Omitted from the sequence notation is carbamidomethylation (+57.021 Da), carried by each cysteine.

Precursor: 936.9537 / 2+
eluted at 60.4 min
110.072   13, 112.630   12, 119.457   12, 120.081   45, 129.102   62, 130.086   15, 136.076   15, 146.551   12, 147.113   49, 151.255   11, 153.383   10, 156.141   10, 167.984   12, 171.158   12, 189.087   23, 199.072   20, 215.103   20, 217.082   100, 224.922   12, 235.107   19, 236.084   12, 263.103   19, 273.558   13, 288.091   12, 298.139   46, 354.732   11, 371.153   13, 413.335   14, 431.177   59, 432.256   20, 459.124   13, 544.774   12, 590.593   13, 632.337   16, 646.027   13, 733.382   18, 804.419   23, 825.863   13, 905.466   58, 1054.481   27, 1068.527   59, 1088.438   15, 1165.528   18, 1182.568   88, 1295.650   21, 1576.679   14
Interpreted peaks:
imm F	120.081
y1-H2O	129.102
y1-NH3	130.086
imm Y	136.076
y1	147.113
a2	189.087
b2-H2O	199.072
VD internal	215.103
b2	217.082
DF-CO internal	235.107
DF internal	263.103
b3-H2O	298.139
b4	431.177
y3	432.256
y5	632.337
y6	733.382
y7	804.419
y8	905.466
y9	1068.527
y10	1182.568
y11	1295.650
Candidate sequences:
- DTVDFLNYTATAEERK [very strong]
Modified residues: none; Elemental formula: C81H125N21O30; Monoisotopic mass: 1871.8901 Da; Precursor error: +1.5 ppm; From protein: Epidermal growth factor receptor kinase substrate 8 (Eps8, Q08509); Protein positions: 389-404; Protein's organism: Mus musculus; Order not fixed by the main ion series: D1-T2, V3-D4, A12-E13, E14-R15

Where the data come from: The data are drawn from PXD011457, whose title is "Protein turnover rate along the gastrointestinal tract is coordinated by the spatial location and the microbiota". The sample was sourced from Mus musculus. The sample: fraction: SAX fraction pH 3. The protease used was trypsin. Fragmented using HCD.